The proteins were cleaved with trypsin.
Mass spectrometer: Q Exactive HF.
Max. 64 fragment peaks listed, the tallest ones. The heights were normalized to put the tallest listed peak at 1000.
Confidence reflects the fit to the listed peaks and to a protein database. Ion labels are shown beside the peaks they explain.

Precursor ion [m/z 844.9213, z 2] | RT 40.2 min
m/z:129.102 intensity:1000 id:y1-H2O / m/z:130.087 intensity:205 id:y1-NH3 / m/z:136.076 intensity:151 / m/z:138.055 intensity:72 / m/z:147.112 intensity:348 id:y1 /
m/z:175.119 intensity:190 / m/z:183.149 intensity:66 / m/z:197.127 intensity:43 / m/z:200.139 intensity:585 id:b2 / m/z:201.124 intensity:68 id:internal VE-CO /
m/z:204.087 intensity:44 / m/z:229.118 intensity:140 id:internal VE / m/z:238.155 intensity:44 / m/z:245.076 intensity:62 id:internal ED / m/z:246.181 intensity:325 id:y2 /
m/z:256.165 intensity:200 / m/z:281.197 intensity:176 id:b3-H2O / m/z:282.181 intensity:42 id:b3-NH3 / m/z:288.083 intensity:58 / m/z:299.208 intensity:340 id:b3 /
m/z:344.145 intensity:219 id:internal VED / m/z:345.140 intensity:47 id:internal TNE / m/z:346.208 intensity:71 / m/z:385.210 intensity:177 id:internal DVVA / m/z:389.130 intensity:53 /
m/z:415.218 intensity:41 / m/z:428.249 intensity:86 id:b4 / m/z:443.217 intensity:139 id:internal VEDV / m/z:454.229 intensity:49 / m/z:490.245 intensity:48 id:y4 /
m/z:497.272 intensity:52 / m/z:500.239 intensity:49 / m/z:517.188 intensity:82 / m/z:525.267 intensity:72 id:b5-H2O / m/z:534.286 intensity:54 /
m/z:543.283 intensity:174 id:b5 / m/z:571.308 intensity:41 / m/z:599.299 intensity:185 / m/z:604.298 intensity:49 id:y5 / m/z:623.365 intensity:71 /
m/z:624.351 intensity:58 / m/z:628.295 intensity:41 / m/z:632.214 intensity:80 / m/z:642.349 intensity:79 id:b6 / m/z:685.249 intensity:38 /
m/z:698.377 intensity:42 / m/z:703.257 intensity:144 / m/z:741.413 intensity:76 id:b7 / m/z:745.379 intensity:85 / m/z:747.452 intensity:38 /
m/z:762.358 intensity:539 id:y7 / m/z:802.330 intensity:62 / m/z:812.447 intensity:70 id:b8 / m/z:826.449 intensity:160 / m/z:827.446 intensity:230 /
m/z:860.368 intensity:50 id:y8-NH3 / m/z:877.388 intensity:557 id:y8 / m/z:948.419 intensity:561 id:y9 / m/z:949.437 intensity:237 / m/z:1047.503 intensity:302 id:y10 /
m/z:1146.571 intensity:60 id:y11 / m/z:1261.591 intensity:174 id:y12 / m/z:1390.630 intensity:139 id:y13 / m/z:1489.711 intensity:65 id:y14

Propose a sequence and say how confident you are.
1. AKVEDVVAN[Deamidated]GTNEDVK, very strong, 98%